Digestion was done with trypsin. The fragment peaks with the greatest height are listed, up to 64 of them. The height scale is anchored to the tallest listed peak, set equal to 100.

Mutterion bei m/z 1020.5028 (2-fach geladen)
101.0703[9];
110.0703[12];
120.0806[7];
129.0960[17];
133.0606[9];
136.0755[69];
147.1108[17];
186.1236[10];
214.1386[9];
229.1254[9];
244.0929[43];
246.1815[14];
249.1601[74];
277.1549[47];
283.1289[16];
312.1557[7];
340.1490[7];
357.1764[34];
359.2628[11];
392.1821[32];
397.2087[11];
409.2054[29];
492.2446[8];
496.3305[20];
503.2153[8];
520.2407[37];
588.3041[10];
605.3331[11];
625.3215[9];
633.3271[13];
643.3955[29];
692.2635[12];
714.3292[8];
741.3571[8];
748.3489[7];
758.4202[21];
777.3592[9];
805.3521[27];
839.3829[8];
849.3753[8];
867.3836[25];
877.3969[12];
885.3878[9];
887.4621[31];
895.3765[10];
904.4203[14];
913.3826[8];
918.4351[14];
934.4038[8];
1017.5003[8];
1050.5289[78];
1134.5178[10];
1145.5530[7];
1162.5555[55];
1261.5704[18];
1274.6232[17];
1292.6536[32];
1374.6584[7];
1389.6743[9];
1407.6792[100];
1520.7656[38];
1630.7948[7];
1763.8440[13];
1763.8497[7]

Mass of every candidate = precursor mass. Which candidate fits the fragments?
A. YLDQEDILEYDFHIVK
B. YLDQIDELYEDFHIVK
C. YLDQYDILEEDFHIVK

B, which is YLDQIDELYEDFHIVK.

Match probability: 99%
Explained peaks: 101.07 -> imm Q | 110.07 -> imm H | 120.08 -> imm F | 136.08 -> imm Y | 147.11 -> y1+ | 244.09 -> internal DQ | 246.18 -> y2+ | 249.16 -> a2+ | 277.15 -> b2+ | 357.18 -> internal LDQ | 359.26 -> y3+ | 392.18 -> b3+ | 492.24 -> a4+ | 503.22 -> b4-NH3+ | 520.24 -> b4+ | 605.33 -> a5+ | 633.33 -> b5+ | 643.40 -> y5+ | 748.35 -> b6+ | 758.42 -> y6+ | 877.40 -> b7+ | 887.46 -> y7+ | 1050.53 -> y8+ | 1292.65 -> y10+ | 1389.67 -> y11-H2O+ | 1407.68 -> y11+ | 1520.77 -> y12+ | 1763.85 -> y14+